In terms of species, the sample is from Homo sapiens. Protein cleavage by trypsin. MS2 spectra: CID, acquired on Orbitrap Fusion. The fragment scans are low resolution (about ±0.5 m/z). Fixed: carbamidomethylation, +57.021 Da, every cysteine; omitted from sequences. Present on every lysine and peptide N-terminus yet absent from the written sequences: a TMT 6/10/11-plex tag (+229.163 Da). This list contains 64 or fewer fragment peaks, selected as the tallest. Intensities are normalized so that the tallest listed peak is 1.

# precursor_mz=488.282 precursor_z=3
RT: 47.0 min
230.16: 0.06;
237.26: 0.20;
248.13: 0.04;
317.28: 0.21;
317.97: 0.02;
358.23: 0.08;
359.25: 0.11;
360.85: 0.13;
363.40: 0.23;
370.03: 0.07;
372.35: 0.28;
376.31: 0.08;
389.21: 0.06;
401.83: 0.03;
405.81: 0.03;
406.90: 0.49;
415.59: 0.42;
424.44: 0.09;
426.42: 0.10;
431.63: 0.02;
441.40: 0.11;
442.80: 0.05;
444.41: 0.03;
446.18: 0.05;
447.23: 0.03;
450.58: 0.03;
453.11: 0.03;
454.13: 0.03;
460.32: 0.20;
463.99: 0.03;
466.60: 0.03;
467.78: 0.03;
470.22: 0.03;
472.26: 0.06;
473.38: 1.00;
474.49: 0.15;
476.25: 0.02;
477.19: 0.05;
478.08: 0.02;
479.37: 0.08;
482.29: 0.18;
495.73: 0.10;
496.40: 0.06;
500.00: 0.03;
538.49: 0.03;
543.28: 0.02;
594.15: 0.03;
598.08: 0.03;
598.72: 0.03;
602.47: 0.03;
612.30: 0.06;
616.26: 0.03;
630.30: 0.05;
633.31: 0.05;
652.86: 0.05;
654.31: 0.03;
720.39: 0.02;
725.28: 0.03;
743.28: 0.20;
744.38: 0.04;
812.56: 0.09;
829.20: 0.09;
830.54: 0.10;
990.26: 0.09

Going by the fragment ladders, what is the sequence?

The 3+ precursor at m/z 488.282 corresponds to a neutral mass of 1461.824 Da.

y ladder as read from the C-terminus, with water plus a proton (19.018) as the base:
y1 376.31: +357.29 = K(+229.16)
y2 473.38: +97.07 = P
y3 633.31: +159.93 = C(+57.02)
y4 720.39: +87.08 = S
Spacing between the final y ion and MH+: 742.44 = a gap that fits K(+229.16) + R, after taking off the terminal +229.16 (order open)

b-ion series, N-terminus onward, starting at 1.007 (a proton):
b? 543.28: +542.27 = a gap of unknown composition
b? 630.30: +87.02 = S
b? 830.54: +200.24 = a gap that fits A + E, or L/I + S, or T + V (order open)
The last b ion falls 614.28 short of MH+ minus water, which corresponds to a gap of unknown composition

Between the cleavages of b 630.30 and y 720.39, by the precursor mass: 113.15 = L/I

These steps get as far as [542.27 Da]SLSCPK, leaving the gaps open. I and L are not distinguished.

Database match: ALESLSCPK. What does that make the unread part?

The gap of 542.27 is [+229.1629]-ALE, calculated 542.327.
Its calculated mass is 1461.827 Da, and the precursor gives 1461.824.

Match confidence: 99%
Labelled peaks:
mz,ion
473.38,y2
406.90,b6-H2O^2
415.59,b6^2
372.35,b5^2
363.40,b5-H2O^2
317.28,y3^2
237.26,y2^2
482.29,prec-H2O^3
474.49,y2 isotope
360.85,y4^2
359.25,y1-NH3
495.73,b7^2
830.54,b6
812.56,b6-H2O
376.31,y1
630.30,b4
633.31,y3
543.28,b3
720.39,y4